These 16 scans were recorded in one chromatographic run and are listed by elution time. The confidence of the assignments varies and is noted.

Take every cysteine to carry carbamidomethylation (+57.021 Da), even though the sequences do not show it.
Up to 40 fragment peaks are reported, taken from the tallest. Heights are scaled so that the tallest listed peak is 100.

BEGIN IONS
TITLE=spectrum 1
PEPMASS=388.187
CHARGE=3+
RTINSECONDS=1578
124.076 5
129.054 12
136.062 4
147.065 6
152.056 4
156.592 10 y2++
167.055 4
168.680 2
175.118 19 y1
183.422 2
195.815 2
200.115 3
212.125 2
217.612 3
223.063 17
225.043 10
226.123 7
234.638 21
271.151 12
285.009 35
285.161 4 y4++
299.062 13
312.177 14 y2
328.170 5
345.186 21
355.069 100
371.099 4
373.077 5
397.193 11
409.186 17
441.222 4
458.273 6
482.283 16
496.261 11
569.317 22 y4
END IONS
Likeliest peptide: SGKS(ph)GPTRHR
ID confidence: low
Other contenders: S(ph)GKSGPTRHR [very low]
The doubt is over which residue is modified.
Observed mass: 1161.539 Da

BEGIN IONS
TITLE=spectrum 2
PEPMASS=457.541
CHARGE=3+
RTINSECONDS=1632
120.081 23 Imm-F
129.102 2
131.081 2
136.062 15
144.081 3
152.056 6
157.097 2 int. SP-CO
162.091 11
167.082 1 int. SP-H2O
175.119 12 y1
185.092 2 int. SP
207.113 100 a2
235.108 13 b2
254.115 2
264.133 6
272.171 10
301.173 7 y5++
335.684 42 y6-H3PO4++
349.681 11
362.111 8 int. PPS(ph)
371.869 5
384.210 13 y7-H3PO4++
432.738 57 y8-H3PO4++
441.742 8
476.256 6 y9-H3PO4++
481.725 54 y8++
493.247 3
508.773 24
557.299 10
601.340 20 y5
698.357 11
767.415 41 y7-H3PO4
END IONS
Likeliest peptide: SFSSPPS(ph)PSNKR
ID confidence: high
Mods: phosphorylation on S7; Elemental formula: C55H88N17O22P; Explained intensity: 76%; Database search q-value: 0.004; Observed mass: 1369.601 Da

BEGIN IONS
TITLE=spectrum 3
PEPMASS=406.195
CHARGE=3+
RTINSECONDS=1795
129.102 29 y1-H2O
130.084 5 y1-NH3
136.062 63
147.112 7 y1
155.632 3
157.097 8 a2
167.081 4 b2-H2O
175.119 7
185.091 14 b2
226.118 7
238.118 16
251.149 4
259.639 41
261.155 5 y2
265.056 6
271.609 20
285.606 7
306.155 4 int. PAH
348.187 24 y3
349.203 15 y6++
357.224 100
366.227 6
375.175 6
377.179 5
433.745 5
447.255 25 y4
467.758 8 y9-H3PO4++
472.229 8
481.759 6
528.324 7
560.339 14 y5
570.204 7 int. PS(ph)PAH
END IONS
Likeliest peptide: SPS(ph)PAHIVSNK
ID confidence: high
Mods: phosphorylation on S3; Elemental formula: C49H82N15O19P; Explained intensity: 35%; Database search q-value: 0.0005; Observed mass: 1215.563 Da

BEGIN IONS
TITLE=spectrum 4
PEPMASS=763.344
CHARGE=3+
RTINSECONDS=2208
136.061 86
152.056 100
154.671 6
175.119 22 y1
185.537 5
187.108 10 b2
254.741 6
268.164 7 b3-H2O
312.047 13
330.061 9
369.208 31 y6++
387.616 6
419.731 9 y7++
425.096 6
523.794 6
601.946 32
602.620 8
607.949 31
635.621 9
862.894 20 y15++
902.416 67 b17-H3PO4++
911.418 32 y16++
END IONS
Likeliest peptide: VSVT(ph)PPEESQNSDTPPRPDR
ID confidence: medium
Other contenders: VS(ph)VTPPEESQNSDTPPRPDR [very low]
The doubt is over which residue is modified.
Observed mass: 2287.010 Da

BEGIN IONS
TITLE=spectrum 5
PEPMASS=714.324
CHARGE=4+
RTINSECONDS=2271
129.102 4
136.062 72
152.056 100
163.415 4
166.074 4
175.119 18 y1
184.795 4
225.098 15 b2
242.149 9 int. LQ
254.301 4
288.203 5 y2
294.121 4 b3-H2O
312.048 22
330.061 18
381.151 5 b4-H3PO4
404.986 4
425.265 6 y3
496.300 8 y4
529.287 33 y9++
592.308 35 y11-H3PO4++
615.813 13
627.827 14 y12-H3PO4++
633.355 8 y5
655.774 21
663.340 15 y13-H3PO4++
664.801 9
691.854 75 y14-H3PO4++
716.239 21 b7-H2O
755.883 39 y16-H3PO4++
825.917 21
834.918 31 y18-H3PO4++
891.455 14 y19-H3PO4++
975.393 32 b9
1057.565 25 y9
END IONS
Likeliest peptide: SHSS(ph)PASLQLGTGAGAAGS(ph)PAQQHAHLR
ID confidence: low
Other contenders: SHS(ph)SPASLQLGTGAGAAGS(ph)PAQQHAHLR [low]; SHSSPAS(ph)LQLGTGAGAAGS(ph)PAQQHAHLR [very low]
The doubt is over which residue is modified.
Observed mass: 2853.267 Da

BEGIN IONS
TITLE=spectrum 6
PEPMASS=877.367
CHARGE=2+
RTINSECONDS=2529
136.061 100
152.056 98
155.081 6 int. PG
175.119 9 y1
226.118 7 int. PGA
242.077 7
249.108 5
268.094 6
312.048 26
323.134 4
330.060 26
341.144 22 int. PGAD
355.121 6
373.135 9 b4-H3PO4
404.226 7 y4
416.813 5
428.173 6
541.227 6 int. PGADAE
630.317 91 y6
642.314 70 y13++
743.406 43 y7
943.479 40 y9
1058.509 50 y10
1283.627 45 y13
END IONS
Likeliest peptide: STDS(ph)PGADAELPESAAR
ID confidence: low
Other contenders: S(ph)TDSPGADAELPESAAR [very low]; ST(ph)DSPGADAELPESAAR [very low]
The doubt is over which residue is modified.
Observed mass: 1752.719 Da

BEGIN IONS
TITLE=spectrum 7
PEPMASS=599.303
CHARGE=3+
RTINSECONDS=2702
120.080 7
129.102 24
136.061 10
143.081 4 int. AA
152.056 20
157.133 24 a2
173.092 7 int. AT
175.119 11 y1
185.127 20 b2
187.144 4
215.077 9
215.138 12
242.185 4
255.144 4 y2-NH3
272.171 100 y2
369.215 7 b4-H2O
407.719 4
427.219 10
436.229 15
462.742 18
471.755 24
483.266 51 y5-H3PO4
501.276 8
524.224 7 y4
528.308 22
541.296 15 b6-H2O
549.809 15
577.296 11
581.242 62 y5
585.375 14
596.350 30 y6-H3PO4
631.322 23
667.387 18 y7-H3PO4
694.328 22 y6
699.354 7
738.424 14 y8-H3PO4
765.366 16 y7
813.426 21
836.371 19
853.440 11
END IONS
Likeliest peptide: IATTTASAATAAAIGAT(ph)PR
ID confidence: fairly high
Mods: phosphorylation on T17; Elemental formula: C72H127N22O29P; Explained intensity: 57%; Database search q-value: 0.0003; Observed mass: 1794.887 Da

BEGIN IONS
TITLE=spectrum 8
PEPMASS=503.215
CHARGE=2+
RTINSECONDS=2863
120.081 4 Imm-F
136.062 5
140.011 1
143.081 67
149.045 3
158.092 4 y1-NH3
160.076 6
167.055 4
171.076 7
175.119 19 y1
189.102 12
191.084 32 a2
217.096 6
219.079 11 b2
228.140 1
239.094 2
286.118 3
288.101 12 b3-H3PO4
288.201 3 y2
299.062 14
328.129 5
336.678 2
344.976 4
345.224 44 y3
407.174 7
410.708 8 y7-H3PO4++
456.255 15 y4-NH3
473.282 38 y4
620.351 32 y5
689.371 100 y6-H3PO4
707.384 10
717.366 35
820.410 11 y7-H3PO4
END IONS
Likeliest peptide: SMS(ph)FQGIR
ID confidence: high
Mods: phosphorylation on S3; Elemental formula: C39H65N12O15PS; Explained intensity: 63%; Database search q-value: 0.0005; Observed mass: 1004.415 Da

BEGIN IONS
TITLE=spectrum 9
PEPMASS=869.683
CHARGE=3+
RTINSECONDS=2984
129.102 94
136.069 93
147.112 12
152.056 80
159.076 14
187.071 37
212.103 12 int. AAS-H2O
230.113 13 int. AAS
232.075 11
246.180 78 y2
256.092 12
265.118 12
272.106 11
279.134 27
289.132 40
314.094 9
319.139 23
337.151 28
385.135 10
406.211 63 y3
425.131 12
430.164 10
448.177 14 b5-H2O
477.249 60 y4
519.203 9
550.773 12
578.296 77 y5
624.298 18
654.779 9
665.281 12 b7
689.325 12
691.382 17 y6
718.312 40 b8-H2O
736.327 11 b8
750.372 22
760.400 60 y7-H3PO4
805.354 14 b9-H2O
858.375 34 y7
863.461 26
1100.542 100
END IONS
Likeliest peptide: GGSYTQAASSDSAQGS(ph)DVS(ph)LTACKV
ID confidence: medium
Other contenders: GGSYTQAASSDS(ph)AQGSDVS(ph)LTACKV [very low]
The doubt is over which residue is modified.
Observed mass: 2606.027 Da

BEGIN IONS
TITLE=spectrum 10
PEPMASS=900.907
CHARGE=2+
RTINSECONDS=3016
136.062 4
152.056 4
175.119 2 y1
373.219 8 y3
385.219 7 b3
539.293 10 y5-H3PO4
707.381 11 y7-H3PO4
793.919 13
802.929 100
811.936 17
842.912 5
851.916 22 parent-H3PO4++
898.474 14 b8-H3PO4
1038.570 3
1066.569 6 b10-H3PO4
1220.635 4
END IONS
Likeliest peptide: RIDFTPVS(ph)PAPS(ph)PTR
ID confidence: medium
Other contenders: RIDFT(ph)PVSPAPS(ph)PTR [very low]
The doubt is over which residue is modified.
Observed mass: 1799.799 Da

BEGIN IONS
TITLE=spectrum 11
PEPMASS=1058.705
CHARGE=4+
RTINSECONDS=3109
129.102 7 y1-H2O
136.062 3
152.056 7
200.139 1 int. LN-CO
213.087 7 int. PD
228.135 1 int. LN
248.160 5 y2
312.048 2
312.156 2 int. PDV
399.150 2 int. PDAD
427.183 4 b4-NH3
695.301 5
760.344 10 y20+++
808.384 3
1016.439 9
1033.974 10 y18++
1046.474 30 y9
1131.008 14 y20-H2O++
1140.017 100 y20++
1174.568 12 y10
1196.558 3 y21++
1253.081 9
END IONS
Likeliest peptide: EKDAES(ph)VECPDADSLNIPDVDEEGYSIKPETNQNDTK
ID confidence: very low
Other contenders: EKDAESVECPDADS(ph)LNIPDVDEEGYSIKPETNQNDTK [very low]
The doubt is over which residue is modified.
Observed mass: 4230.791 Da

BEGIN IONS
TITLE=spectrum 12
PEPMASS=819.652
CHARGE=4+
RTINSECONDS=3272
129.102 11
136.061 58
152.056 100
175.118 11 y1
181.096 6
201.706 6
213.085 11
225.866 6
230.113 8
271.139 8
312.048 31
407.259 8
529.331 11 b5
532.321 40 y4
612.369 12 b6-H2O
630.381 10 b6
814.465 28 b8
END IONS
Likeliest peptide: KTVSLTPSPTTQVETPDLVDHDNTS(ph)PLFR
ID confidence: low
Other contenders: KTVSLTPSPTTQVET(ph)PDLVDHDNTSPLFR [very low]; KTVSLTPSPTTQVETPDLVDHDNT(ph)SPLFR [very low]
The doubt is over which residue is modified.
Observed mass: 3274.579 Da

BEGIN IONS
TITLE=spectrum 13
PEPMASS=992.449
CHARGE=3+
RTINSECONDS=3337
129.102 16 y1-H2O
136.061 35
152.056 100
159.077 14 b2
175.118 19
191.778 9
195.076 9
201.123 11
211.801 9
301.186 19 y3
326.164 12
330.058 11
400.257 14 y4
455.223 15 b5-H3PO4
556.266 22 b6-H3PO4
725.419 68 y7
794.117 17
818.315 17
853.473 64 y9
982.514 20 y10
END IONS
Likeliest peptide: TGS(ph)VQTPPDLESSEEVDAAEGAPEVVGPK
ID confidence: low
Other contenders: TGSVQT(ph)PPDLESSEEVDAAEGAPEVVGPK [very low]; T(ph)GSVQTPPDLESSEEVDAAEGAPEVVGPK [very low]; TGSVQTPPDLES(ph)SEEVDAAEGAPEVVGPK [very low]
The doubt is over which residue is modified.
Observed mass: 2974.325 Da

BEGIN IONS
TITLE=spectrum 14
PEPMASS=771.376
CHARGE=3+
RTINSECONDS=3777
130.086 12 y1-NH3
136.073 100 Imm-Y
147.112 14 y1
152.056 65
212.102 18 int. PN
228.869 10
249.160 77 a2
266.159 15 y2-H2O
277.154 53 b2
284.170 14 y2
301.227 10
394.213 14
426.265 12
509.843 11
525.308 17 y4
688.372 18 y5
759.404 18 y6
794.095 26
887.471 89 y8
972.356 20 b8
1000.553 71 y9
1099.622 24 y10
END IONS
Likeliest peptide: YLMAS(ph)DPNLQVLGAAYIQHK
ID confidence: high
Mods: phosphorylation on S5; Elemental formula: C101H159N26O32PS; Explained intensity: 79%; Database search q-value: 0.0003; Observed mass: 2311.106 Da

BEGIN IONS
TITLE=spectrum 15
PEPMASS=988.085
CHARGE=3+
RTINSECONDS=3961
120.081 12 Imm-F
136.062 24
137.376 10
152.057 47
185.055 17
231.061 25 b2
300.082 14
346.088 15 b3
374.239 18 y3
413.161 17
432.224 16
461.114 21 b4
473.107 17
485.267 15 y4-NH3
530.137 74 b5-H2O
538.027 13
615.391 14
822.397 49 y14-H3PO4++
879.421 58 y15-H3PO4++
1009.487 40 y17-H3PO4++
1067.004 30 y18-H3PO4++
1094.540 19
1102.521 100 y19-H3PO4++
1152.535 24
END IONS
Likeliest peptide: DDDDSIADFLNS(ph)DEEEDRVSLQNLK
ID confidence: medium
Other contenders: DDDDSIADFLNSDEEEDRVS(ph)LQNLK [very low]
The doubt is over which residue is modified.
Observed mass: 2961.233 Da

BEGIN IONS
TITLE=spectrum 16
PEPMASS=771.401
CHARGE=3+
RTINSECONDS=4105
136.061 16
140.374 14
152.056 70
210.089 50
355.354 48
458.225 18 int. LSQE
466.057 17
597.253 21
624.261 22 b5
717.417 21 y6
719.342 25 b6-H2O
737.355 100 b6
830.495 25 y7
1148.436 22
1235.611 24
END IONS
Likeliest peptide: (ac)-SQQHTLPVTLS(ph)PALSQELLK
ID confidence: low
Other contenders: (ac)-SQQHTLPVT(ph)LSPALSQELLK [very low]
The doubt is over which residue is modified.
Observed mass: 2311.181 Da

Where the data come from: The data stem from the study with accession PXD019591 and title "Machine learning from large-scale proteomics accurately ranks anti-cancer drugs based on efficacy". In terms of species, the sample is from Homo sapiens. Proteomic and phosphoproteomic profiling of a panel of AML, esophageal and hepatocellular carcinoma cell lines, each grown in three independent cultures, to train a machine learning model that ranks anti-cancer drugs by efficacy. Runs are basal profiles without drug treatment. Sample details: material: cancer cell line. Enzymatic digestion was performed using trypsin. The instrument used was Q Exactive Plus.